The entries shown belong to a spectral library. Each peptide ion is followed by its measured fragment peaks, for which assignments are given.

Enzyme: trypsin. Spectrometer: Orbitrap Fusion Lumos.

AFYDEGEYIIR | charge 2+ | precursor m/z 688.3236
<peaks>
120.080 : 81 F immonium
129.102 : 48
130.065 : 13
130.086 : 17
136.075 : 100 Y immonium
143.118 : 6
145.097 : 6
147.113 : 25
148.060 : 7
157.133 : 5
159.092 : 16
169.097 : 5
169.134 : 7
173.128 : 14
175.119 : 34 y1
183.113 : 5
183.149 : 10
185.092 : 8
185.165 : 10
186.123 : 5
187.087 : 5
187.107 : 6
187.144 : 13
191.082 : 12
191.118 : 62 a2
197.128 : 8
199.071 : 5
199.181 : 7
200.139 : 11
201.123 : 15
211.144 : 5
215.139 : 13
217.082 : 9
219.113 : 19 b2
226.119 : 6
228.135 : 8
229.118 : 5
233.130 : 6
235.090 : 5
240.134 : 5
244.130 : 7
244.165 : 6
249.159 : 7
251.103 : 7 int(YD-CO)
279.098 : 11 int(YD)
283.144 : 9
288.204 : 14 y2
322.155 : 11
350.146 : 6
389.183 : 16
564.352 : 13 y4
670.344 : 5
693.388 : 9 y5
750.414 : 48 y6
790.423 : 10
861.444 : 9 y7-H2O
879.456 : 52 y7
890.507 : 6
919.014 : 8
962.476 : 9
980.468 : 5
994.487 : 75 y8
1026.475 : 9
1157.547 : 69 y9
</peaks>
Conf.: good

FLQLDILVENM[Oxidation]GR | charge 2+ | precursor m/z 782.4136
<peaks>
136.076 : 100
147.113 : 37
157.097 : 16
159.092 : 37
169.133 : 15
172.072 : 15
173.128 : 24
175.119 : 62 y1
183.112 : 17
183.149 : 12
185.092 : 13
185.129 : 17
185.165 : 21
187.070 : 13
187.144 : 14
197.128 : 20
199.181 : 23
201.123 : 34
207.112 : 14
211.145 : 19
213.159 : 24
214.154 : 15
215.139 : 23
226.118 : 22
227.176 : 15
228.135 : 24
233.165 : 48 a2
235.108 : 17
242.150 : 28
244.093 : 21
261.159 : 29 b2
277.119 : 12
284.125 : 14
285.156 : 37
288.204 : 14
294.182 : 16
348.155 : 20
357.176 : 24 int(QLD)
389.219 : 39 b3
493.217 : 17 y4
558.262 : 24 y5-CH4SO
598.298 : 14
622.261 : 19 y5
657.332 : 37 y6-CH4SO
721.328 : 32 y6
770.414 : 55 y7-CH4SO
771.427 : 13
834.414 : 53 y7
838.555 : 14
883.496 : 23 y8-CH4SO
947.505 : 25 y8
948.496 : 14
998.526 : 54 y9-CH4SO
1062.529 : 40 y9
1067.606 : 29
1094.552 : 15
1111.600 : 31
1112.617 : 15
1175.601 : 20 y10
1176.627 : 13
1180.697 : 18
1239.665 : 17 y11-CH4SO
1251.639 : 13
1279.774 : 16
</peaks>
Conf.: firm

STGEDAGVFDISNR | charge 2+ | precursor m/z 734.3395
<peaks>
129.102 : 41
129.113 : 6 R immonium
130.086 : 11
136.075 : 30
143.081 : 13
143.118 : 7
147.112 : 21
159.076 : 13 int(TG)
159.091 : 6
161.092 : 14 a2
171.076 : 16 b2-H2O
171.112 : 10
173.128 : 7 int(IS-CO)
175.118 : 31 y1
177.102 : 6
178.305 : 5
185.164 : 7
187.070 : 22 int(GE)
189.086 : 16 b2
199.071 : 5
199.107 : 10
201.122 : 11 int(IS)
205.096 : 9
226.118 : 9
227.102 : 8
228.098 : 17 b3-H2O
244.093 : 6 int(DAG)
249.159 : 6
260.196 : 6
263.069 : 6
282.145 : 6
288.121 : 6 int(TGE)
289.160 : 5 y2
302.098 : 14 int(GED)
334.141 : 6
338.182 : 6
345.142 : 5
347.155 : 7
357.139 : 5 b4-H2O
376.192 : 26 y3
401.213 : 9
403.148 : 8 int(TGED)
454.157 : 5
472.167 : 8 b5-H2O
489.277 : 49 y4
490.176 : 7 b5
548.283 : 8
582.217 : 6
604.306 : 21 y5
649.331 : 8
716.330 : 8
720.370 : 7
751.373 : 77 y6
850.441 : 22 y7
894.366 : 6
906.455 : 13
907.463 : 100 y8
920.438 : 13
978.499 : 55 y9
1020.514 : 19
1062.531 : 7
1093.526 : 49 y10
1222.570 : 10 y11
1279.595 : 29 y12
</peaks>
Conf.: firm

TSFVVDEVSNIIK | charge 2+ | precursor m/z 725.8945
<peaks>
129.102 : 38 y1-H2O
130.065 : 6
130.086 : 13 y1-NH3
136.075 : 40
147.113 : 28 y1
157.133 : 6
159.092 : 15
161.092 : 16 a2
169.133 : 9
171.076 : 11 b2-H2O
171.113 : 6
171.150 : 6
173.129 : 12
175.119 : 20
183.149 : 10
185.129 : 8
185.164 : 9
189.087 : 18 b2
197.128 : 10
199.181 : 6
200.139 : 8 int(NI-CO)
201.123 : 14 int(EV-CO)
207.113 : 8 int(SF-CO)
211.145 : 7
213.160 : 6
215.139 : 6
216.098 : 7
219.149 : 28 int(FV-CO)
223.156 : 6
226.119 : 6
228.134 : 11 int(NI)
229.119 : 8 int(EV)
235.107 : 10 int(SF)
243.135 : 7
244.166 : 7
247.144 : 18 int(FV)
260.197 : 18 y2
265.119 : 7
315.168 : 10 int(SNI)
318.145 : 87 b3-H2O
334.176 : 6 int(SFV)
336.156 : 44 b3
344.146 : 13 int(VDE)
362.203 : 12
407.230 : 15 a4
435.223 : 21 b4
443.212 : 9 int(VVDE)
461.273 : 6
487.323 : 12 y4
527.210 : 11
574.357 : 24 y5
644.285 : 7
658.306 : 16
661.288 : 8
673.427 : 14 y6
707.357 : 14
708.348 : 6
757.375 : 15
802.466 : 22 y7
917.494 : 73 y8
918.484 : 10
1016.562 : 100 y9
1115.630 : 35 y10
1262.674 : 11
</peaks>
Conf.: firm

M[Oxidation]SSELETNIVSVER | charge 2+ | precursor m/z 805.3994
<peaks>
136.076 : 100
138.054 : 11
143.082 : 16
147.113 : 45
151.647 : 9
158.093 : 11 y1-NH3
159.092 : 13
169.134 : 12
171.076 : 18 b2-CH4SO
171.113 : 21
173.128 : 15
175.119 : 80 y1
176.924 : 10
178.304 : 34
185.092 : 17
185.165 : 29
191.791 : 13
194.178 : 13
197.127 : 12
201.123 : 55
207.113 : 13
212.102 : 17
213.160 : 15
215.139 : 19
217.082 : 17
219.150 : 17
229.119 : 87
232.141 : 22
235.075 : 41 b2
240.134 : 13
249.161 : 28
258.144 : 17
262.104 : 13
277.155 : 23
360.202 : 15
432.285 : 15
458.227 : 28 int(LETN)
490.262 : 32 y4
529.310 : 22
589.333 : 34 y5
676.289 : 17
703.372 : 18
741.486 : 47
774.410 : 31
796.373 : 18
816.464 : 20 y7
837.434 : 14
861.445 : 50
917.505 : 69 y8
989.498 : 61
1046.549 : 69 y9
1104.528 : 57
1159.636 : 41 y10
1267.598 : 41
1288.660 : 25 y11
1375.693 : 36 y12
1416.699 : 15
1476.442 : 15
</peaks>
Conf.: good

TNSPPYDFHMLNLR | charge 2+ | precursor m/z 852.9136
<peaks>
147.112 : 31
155.081 : 17
157.097 : 26
159.091 : 51
167.081 : 15
169.132 : 13
171.112 : 20
173.092 : 19
173.129 : 13
175.119 : 62 y1
178.284 : 23
182.081 : 22
183.113 : 13
183.149 : 16
185.092 : 33
185.164 : 14
187.107 : 34
199.179 : 22
201.123 : 36
211.144 : 14
215.102 : 24
215.139 : 14
216.098 : 32 b2
217.081 : 17
224.102 : 19
227.176 : 13
233.128 : 30
242.114 : 15
244.167 : 13
254.151 : 13
261.123 : 40
288.204 : 20 y2
303.134 : 13 b3
437.249 : 16
465.244 : 14
473.203 : 18 int(PPYD)
562.229 : 18
565.301 : 13
599.294 : 14
646.367 : 27 y5
653.324 : 28 y10(2+)
684.335 : 13
701.852 : 77 y11(2+)
739.374 : 16
783.432 : 34 y6
830.414 : 21
846.364 : 13
930.490 : 35 y7
931.506 : 13
1029.469 : 13
1038.476 : 29
1038.998 : 16
1045.521 : 22 y8
1150.503 : 14
1173.594 : 18
1208.577 : 22 y9
1212.602 : 13
1230.606 : 100
1248.690 : 14
1305.639 : 74 y10
1319.665 : 15
1367.657 : 51
1402.699 : 23 y11
1514.717 : 25
</peaks>
Conf.: firm